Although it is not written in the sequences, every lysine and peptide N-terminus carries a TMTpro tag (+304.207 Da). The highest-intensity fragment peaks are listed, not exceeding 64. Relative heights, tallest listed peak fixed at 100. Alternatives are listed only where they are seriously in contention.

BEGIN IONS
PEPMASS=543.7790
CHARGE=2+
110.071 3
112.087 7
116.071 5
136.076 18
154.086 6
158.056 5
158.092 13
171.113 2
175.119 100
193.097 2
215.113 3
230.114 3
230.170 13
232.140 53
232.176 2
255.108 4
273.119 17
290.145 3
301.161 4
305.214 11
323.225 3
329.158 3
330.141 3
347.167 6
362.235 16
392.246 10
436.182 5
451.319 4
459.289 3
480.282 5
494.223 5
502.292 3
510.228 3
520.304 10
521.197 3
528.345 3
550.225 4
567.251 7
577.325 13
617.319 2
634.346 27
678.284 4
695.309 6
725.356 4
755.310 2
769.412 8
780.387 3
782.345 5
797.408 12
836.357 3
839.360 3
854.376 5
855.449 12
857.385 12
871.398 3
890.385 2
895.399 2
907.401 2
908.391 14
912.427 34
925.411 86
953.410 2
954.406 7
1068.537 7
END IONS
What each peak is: y1 +R 175.119 | y2 +D 290.145 | y4 +GY 510.228 | y5 +G 567.251 | y6 +Q 695.309 | b1 +S 392.246 | b2 +Q 520.304 | b3 +G 577.325 | b4 +G 634.346 | b5 +Y 797.408 | y1-NH3 158.092 | y2-NH3 273.119 | y3-NH3 436.182 | y5-NH3 550.225 | y6-NH3 678.284 | b2-H2O 502.292 | b4-NH3 617.319 | b5-NH3 780.387 | a5 769.412 | Imm-R-NH3 112.087 | Imm-Y 136.076 | tag ion 305.214
Interpretation: SQGGYDR
P(correct): 99%
Monoisotopic mass: 1085.5426 Da; Intensity explained: 44%; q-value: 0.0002; From protein: RNA-binding protein 3 (Rbm3, O89086); Residues: 135-141; Protein's organism: Mus musculus; Precursor neutral mass: 1085.543 Da; Order not shown by the fragments: none

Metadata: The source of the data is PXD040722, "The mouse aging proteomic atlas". The sample originates from Mus musculus. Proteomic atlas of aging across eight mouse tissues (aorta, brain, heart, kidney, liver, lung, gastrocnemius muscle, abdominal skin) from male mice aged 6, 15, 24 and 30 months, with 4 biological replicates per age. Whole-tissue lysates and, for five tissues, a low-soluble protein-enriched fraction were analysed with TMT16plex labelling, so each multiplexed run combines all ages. The sample: strain: C57BL/6J; genotype: wild type; mixed in run: ages 6, 15, 24 and 30 months. Proteins were subjected to digestion with trypsin. Instrument of acquisition: Orbitrap Fusion Lumos.